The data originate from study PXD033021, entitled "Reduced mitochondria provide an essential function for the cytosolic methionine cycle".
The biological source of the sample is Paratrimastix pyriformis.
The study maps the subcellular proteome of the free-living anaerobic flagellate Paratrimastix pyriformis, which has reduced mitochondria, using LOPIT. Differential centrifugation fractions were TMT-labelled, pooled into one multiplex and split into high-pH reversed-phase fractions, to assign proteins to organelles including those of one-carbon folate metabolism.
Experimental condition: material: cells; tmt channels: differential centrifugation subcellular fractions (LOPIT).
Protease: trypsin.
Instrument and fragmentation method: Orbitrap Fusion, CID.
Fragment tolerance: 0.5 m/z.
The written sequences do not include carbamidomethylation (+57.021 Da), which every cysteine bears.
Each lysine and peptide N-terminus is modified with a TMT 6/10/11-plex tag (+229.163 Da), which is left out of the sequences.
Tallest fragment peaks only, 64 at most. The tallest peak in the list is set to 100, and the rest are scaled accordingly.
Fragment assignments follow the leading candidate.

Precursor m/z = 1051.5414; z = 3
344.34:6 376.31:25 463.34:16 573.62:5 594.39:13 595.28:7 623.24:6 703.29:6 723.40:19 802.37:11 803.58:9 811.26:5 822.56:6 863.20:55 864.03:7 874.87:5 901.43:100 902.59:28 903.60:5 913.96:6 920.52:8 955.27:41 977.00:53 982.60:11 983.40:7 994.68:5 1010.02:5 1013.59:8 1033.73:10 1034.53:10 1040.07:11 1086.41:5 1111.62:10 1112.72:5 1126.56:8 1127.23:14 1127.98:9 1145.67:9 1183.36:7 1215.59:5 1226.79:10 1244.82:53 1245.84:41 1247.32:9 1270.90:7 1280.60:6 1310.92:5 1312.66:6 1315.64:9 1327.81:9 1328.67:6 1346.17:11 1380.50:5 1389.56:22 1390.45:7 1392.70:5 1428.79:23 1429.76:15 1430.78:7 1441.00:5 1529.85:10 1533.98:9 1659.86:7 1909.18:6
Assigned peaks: 376.31 (y1), 463.34 (y2), 594.39 (y3), 703.29 (b5), 723.40 (y4), 802.37 (b6), 822.56 (y5), 863.20 (b15^2), 901.43 (b7), 902.59 (b7 isotope), 955.27 (y15^2), 982.60 (y6), 1086.41 (b19^2), 1111.62 (y7), 1112.72 (y7 isotope), 1126.56 (y18^2), 1145.67 (b9), 1215.59 (b21^2), 1226.79 (y8 or b10-H2O), 1244.82 (b10), 1245.84 (b10 isotope), 1327.81 (y9), 1328.67 (y9 isotope), 1389.56 (b24^2), 1428.79 (y10), 1429.76 (y10 isotope), 1441.00 (b12)
Best hit: MGAVDVVPFVPVANVTTDECVEMSK
Reliability: 0.99
PTMs: only the fixed ones | Elemental formula: C132[13C]8H228N30[15N]2O43S3 | Precursor error: +0.5 ppm | Share of listed intensity explained: 64% | Backbone bonds with an ion: 15 of 24 | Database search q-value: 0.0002 | Organism: Paratrimastix pyriformis | Residues the ladder does not order: M1-D5, P8-F9, P11-V12, A13-V15, T17-D18